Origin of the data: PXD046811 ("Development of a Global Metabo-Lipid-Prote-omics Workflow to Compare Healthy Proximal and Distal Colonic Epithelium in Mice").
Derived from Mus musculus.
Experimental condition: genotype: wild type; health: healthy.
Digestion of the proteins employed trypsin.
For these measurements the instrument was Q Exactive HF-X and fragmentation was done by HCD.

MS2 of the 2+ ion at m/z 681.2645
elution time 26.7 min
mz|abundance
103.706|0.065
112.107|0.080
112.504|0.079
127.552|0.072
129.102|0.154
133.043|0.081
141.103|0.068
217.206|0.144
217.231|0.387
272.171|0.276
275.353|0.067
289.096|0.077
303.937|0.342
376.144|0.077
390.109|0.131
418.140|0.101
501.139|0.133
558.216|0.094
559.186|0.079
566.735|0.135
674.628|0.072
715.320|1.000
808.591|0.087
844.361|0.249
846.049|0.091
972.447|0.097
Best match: DNC[Carbamidomethyl]QEPC[Carbamidomethyl]GEPR
Conf.: confident
Theoretical neutral mass: 1360.5136 Da
Matched intensity: 54%
Bonds covered: 5 of 10
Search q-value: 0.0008
Protein: Keratin-associated protein (2310079G19Rik, Q9D6L6)
Protein's organism: Mus musculus
Marked peaks:
- Imm-C(cam), 133.043
- y2, 272.171
- internal-C[Carbamidomethyl]Q, 289.096
- b3, 390.109
- internal-C[Carbamidomethyl]QE, 418.140
- b4-NH3, 501.139
- y9-NH3(2+), 558.216
- y9(2+), 566.735
- y6, 715.320
- y7, 844.361